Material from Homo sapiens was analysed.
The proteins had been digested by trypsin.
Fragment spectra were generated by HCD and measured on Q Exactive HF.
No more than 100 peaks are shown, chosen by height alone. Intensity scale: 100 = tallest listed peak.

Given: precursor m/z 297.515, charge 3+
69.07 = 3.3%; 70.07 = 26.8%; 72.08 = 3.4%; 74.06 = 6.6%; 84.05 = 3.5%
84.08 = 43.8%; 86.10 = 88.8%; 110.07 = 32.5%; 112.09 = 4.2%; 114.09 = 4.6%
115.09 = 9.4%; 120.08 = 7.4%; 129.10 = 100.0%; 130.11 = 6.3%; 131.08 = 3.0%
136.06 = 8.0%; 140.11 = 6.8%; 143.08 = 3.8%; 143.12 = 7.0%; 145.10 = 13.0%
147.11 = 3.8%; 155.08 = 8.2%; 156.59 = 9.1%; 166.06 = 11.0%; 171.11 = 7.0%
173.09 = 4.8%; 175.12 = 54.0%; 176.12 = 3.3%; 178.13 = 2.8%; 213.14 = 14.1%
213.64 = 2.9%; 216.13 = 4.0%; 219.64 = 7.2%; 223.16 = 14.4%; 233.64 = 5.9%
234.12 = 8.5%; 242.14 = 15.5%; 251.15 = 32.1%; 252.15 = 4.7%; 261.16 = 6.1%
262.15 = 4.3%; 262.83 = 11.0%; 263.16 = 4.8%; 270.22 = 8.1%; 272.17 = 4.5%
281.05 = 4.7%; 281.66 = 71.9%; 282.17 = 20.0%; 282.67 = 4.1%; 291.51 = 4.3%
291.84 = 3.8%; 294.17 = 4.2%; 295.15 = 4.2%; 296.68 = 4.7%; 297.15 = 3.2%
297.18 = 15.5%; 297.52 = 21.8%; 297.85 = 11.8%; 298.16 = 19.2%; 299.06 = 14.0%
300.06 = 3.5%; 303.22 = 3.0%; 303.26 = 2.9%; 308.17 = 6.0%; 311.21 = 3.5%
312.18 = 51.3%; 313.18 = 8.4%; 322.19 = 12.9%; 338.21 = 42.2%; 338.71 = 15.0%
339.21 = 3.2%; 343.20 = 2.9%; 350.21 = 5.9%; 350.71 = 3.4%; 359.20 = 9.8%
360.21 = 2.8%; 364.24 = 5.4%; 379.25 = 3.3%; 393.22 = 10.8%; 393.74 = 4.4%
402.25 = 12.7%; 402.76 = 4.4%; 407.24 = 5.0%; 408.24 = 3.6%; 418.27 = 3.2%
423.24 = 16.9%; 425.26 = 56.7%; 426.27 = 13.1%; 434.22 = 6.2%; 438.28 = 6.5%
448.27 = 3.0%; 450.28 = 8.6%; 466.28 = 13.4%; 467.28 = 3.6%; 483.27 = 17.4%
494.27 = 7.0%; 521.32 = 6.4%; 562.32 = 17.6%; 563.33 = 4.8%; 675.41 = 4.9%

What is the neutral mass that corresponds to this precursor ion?
Using (m/z − 1.00728) × 3, the mass is 889.523 Da.

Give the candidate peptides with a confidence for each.
SKLHIHR [0.99]

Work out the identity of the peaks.
imm K-NH3 84.08 | imm L/I 86.10 | imm H 110.07 | imm R-NH3 112.09 | y2^2 156.59 | y1 175.12 | y1 M+1 176.12 | y3^2 213.14 | y3^2 M+1 213.64 | b2 216.13 | internal-LH-CO 223.16 | b4^2 233.64 | internal-LH 251.15 | y4^2 281.66 | y4^2 M+1 282.17 | y4^2 M+2 282.67 | precursor-H2O^3 291.51 | precursor-H2O^3 M+1 291.84 | y2-H2O 294.17 | y2-NH3 295.15 | precursor^3 297.52 | precursor^3 M+1 297.85 | b3-H2O 311.21 | y2 312.18 | y2 M+1 313.18 | y5^2 338.21 | y5^2 M+1 338.71 | y5^2 M+2 339.21 | internal-LHI 364.24 | internal-KLH 379.25 | y6-NH3^2 393.74 | y6^2 402.25 | y6^2 M+1 402.76 | y3-NH3 408.24 | y3 425.26 | y3 M+1 426.27 | a4 438.28 | b4-H2O 448.27 | b4 466.28 | b4 M+1 467.28 | y4 562.32 | y4 M+1 563.33 | y5 675.41

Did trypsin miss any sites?
1 (after K2).

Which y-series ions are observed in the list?
y1, y2, y3, y4, y5 and y6.

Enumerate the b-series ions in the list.
b2 and b4.

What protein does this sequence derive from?
OCIA domain-containing protein 2 (OCIAD2, Q56VL3), residues 30 to 36.